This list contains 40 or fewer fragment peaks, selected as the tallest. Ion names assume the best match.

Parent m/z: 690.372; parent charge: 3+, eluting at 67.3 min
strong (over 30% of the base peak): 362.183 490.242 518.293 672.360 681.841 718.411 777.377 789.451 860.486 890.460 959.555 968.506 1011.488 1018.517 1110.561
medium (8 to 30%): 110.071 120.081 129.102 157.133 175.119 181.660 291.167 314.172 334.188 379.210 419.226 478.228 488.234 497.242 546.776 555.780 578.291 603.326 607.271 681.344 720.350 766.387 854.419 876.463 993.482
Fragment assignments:
| m/z | ion |
|---|---|
| 291.167 | y3 |
| 419.226 | y4 |
| 518.293 | y5 |
| 718.411 | y7 |
| 789.451 | y8 |
| 860.486 | y9 |
| 959.555 | y10 |
| 766.387 | b9 |
| 1011.488 | b12 |
| 1110.561 | b13 |
| 555.780 | b13++ |
| 129.102 | y1-H2O |
| 672.360 | y15-NH3++ |
| 993.482 | b12-H2O |
| 497.242 | b12-H2O++ |
| 546.776 | b13-H2O++ |
| 110.071 | immonium H |
Rank 1: VHTAGSVGGSTGVVAASLVQSGK (fairly high)
Modifications: none; Molecular formula: C87H149N27O31; Explained intensity: 41%; Cleavages seen: 9 of 22; Source protein: Probable lipid carrier protein or keto acyl-CoA thiolase Ltp3 (ltp3, I6YGD8); Residues: 83-105; Precursor neutral mass: 2068.094 Da; Residues the ladder does not order: V1-G9, S10-G12, S17-L18, S21-K23

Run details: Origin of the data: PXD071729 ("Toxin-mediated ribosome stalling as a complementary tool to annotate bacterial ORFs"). The material is from Mycobacterium tuberculosis H37Rv. The proteins underwent trypsin digestion. Mass spectrometer: Orbitrap Eclipse.